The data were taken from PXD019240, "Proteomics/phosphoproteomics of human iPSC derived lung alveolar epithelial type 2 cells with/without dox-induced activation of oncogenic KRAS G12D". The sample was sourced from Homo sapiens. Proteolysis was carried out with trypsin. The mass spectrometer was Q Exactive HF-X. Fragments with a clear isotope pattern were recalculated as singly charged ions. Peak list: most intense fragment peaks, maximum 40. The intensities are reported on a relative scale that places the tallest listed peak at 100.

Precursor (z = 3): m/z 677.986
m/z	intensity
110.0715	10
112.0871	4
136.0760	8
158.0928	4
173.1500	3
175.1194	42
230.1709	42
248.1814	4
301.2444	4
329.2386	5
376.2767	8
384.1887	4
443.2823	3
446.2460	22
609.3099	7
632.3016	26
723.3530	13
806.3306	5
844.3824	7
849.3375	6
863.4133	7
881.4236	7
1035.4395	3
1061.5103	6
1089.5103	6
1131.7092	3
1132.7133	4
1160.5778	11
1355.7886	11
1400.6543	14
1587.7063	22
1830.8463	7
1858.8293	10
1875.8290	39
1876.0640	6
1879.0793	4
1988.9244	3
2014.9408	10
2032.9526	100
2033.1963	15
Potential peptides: none found